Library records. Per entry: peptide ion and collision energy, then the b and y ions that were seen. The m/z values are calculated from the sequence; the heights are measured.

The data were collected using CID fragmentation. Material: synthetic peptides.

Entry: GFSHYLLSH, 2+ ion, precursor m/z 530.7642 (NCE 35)
mz[156.077]=19 y1
mz[205.097]=3 b2
mz[243.109]=35 y2
mz[292.129]=5 b3
mz[296.629]=21 b5++
mz[356.193]=16 y3
mz[385.203]=60 y6++
mz[429.188]=100 b4
mz[453.229]=19 b8++
mz[469.277]=29 y4
mz[502.253]=14 y8++
mz[592.251]=16 b5
mz[632.340]=54 y5
mz[705.336]=24 b6
mz[769.399]=19 y6
mz[818.420]=41 b7
mz[856.431]=19 y7
mz[905.452]=48 b8

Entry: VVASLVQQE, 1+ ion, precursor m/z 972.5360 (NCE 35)
mz[357.213]=1 b4
mz[404.178]=15 y3
mz[470.297]=22 b5
mz[503.246]=15 y4
mz[569.366]=39 b6
mz[616.330]=7 y5
mz[697.424]=61 b7
mz[703.362]=21 y6
mz[774.399]=27 y7
mz[825.483]=100 b8
mz[873.468]=1 y8

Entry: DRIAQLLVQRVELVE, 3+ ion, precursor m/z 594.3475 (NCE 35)
mz[247.129]=5 y2
mz[360.213]=7 y3
mz[405.745]=2 b7++
mz[455.279]=2 b8++
mz[456.257]=1 b4
mz[489.255]=4 y4
mz[519.309]=1 b9++
mz[542.822]=2 y9++
mz[646.893]=15 b11++
mz[697.399]=1 b6
mz[711.415]=28 b12++
mz[744.425]=1 y6
mz[767.957]=100 b13++
mz[817.491]=69 b14++
mz[872.484]=2 y7
mz[971.552]=1 y8

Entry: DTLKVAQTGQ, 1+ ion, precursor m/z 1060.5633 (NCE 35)
mz[305.146]=1 y3
mz[330.166]=3 b3
mz[433.204]=3 y4
mz[458.261]=23 b4
mz[504.241]=6 y5
mz[557.329]=100 b5
mz[603.310]=18 y6
mz[628.366]=61 b6
mz[731.405]=45 y7
mz[756.425]=63 b7
mz[844.489]=25 y8
mz[857.473]=64 b8
mz[914.494]=49 b9
mz[945.536]=65 y9

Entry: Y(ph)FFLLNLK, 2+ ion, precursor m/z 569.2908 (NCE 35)
mz[260.197]=6 y2
mz[374.240]=34 y3
mz[391.105]=39 b2
mz[487.324]=53 y4
mz[538.174]=44 b3
mz[600.408]=56 y5
mz[651.258]=26 b4
mz[747.476]=100 y6
mz[764.342]=23 b5
mz[878.385]=8 b6
mz[894.545]=2 y7
mz[991.469]=9 b7

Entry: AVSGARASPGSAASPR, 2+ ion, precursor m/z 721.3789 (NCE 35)
mz[272.172]=19 y2
mz[359.204]=8 y3
mz[371.696]=3 y8++
mz[386.203]=3 b5
mz[430.241]=9 y4
mz[471.244]=9 b11++
mz[501.278]=11 y5
mz[506.762]=11 b12++
mz[528.781]=6 y11++
mz[542.305]=38 b6
mz[564.299]=6 y12++
mz[585.797]=16 b14++
mz[588.310]=9 y6
mz[592.810]=14 y13++
mz[613.342]=16 b7
mz[634.323]=5 b15++
mz[636.326]=11 y14++
mz[645.331]=12 y7
mz[685.860]=12 y15++
mz[700.374]=66 b8
mz[742.384]=92 y8
mz[829.416]=69 y9
mz[854.448]=5 b10
mz[900.453]=100 y10
mz[941.480]=11 b11
mz[1012.517]=20 b12
mz[1056.554]=8 y11
mz[1083.554]=39 b13
mz[1170.586]=73 b14
mz[1267.639]=6 b15

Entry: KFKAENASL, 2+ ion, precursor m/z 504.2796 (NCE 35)
mz[219.134]=39 y2
mz[276.171]=28 b2
mz[290.171]=3 y3
mz[359.698]=11 b6++
mz[366.698]=47 y7++
mz[395.216]=16 b7++
mz[404.214]=31 y4
mz[438.732]=100 b8++
mz[440.232]=15 y8++
mz[475.303]=15 b4
mz[533.257]=14 y5
mz[604.345]=32 b5
mz[718.388]=18 b6
mz[732.389]=28 y7
mz[789.425]=58 b7
mz[876.457]=14 b8
mz[879.457]=77 y8

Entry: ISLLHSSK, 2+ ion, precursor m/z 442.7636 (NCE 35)
mz[147.113]=2 y1
mz[201.123]=27 b2
mz[234.145]=5 y2
mz[286.164]=1 y5++
mz[314.207]=11 b3
mz[321.177]=24 y3
mz[342.706]=46 y6++
mz[386.222]=59 y7++
mz[427.292]=6 b4
mz[458.236]=38 y4
mz[564.350]=16 b5
mz[571.320]=54 y5
mz[651.382]=6 b6
mz[684.404]=100 y6
mz[738.414]=8 b7
mz[771.436]=65 y7

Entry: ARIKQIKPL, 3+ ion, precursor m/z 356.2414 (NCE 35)
mz[132.102]=2 y1
mz[171.118]=1 b3++
mz[228.146]=14 b2
mz[229.155]=32 y2
mz[235.166]=10 b4++
mz[299.195]=36 b5++
mz[341.230]=100 b3
mz[419.785]=40 b7++
mz[468.311]=14 b8++
mz[469.325]=74 b4
mz[470.334]=35 y4
mz[498.340]=2 y8++
mz[597.383]=4 b5
mz[598.392]=8 y5
mz[710.467]=5 b6

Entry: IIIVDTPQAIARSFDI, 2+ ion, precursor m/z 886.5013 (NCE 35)
mz[340.259]=13 b3
mz[394.197]=3 y3
mz[439.328]=10 b4
mz[481.229]=5 y4
mz[554.355]=11 b5
mz[559.304]=3 y10++
mz[609.828]=2 y11++
mz[637.330]=46 y5
mz[646.390]=3 b12++
mz[655.403]=25 b6
mz[667.341]=2 y12++
mz[689.906]=10 b13++
mz[708.367]=96 y6
mz[716.875]=15 y13++
mz[752.455]=1 b7
mz[763.440]=18 b14++
mz[773.417]=46 y14++
mz[821.452]=91 y7
mz[829.959]=3 y15++
mz[892.489]=12 y8
mz[951.551]=15 b9
mz[1020.547]=5 y9
mz[1064.635]=41 b10
mz[1117.600]=100 y10
mz[1135.672]=18 b11
mz[1218.648]=38 y11
mz[1291.773]=18 b12
mz[1333.675]=48 y12
mz[1378.805]=10 b13
mz[1432.743]=25 y13
mz[1525.874]=3 b14
mz[1545.827]=9 y14

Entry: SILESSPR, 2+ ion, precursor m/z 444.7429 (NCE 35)
mz[175.119]=2 y1
mz[201.123]=35 b2
mz[272.172]=6 y2
mz[314.207]=19 b3
mz[344.685]=43 y6++
mz[359.204]=15 y3
mz[401.227]=2 y7++
mz[530.282]=6 b5
mz[575.278]=33 y5
mz[617.314]=3 b6
mz[688.362]=100 y6

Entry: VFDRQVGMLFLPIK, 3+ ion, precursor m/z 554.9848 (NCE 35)
mz[247.144]=6 b2
mz[260.197]=2 y2
mz[309.205]=4 y5++
mz[323.669]=3 b5++
mz[357.250]=18 y3
mz[362.171]=2 b3
mz[365.747]=14 y6++
mz[373.203]=15 b6++
mz[401.714]=13 b7++
mz[431.267]=7 y7++
mz[459.778]=15 y8++
mz[467.234]=34 b8++
mz[470.334]=35 y4
mz[509.312]=3 y9++
mz[518.272]=5 b4
mz[523.776]=52 b9++
mz[573.341]=2 y10++
mz[597.310]=19 b10++
mz[617.402]=100 y5
mz[646.331]=9 b5
mz[651.392]=5 y11++
mz[653.852]=8 b11++
mz[702.379]=5 b12++
mz[708.905]=88 y12++
mz[730.486]=45 y6
mz[745.399]=11 b6
mz[758.921]=10 b13++
mz[782.439]=9 y13++
mz[802.421]=10 b7
mz[861.527]=14 y7
mz[918.548]=29 y8
mz[933.461]=23 b8
mz[1046.545]=2 b9

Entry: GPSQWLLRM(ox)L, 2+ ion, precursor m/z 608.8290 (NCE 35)
mz[242.114]=4 b3
mz[279.137]=16 y2
mz[331.207]=1 y5++
mz[370.172]=15 b4
mz[424.247]=7 y6++
mz[435.238]=81 y3
mz[469.764]=27 b8++
mz[488.276]=12 y7++
mz[531.792]=19 y8++
mz[543.282]=100 b9++
mz[548.323]=73 y4
mz[556.251]=54 b5
mz[580.318]=54 y9++
mz[661.407]=55 y5
mz[669.336]=24 b6
mz[782.420]=66 b7
mz[847.486]=64 y6
mz[938.521]=45 b8
mz[975.544]=9 y7
mz[1062.576]=7 y8
mz[1085.556]=1 b9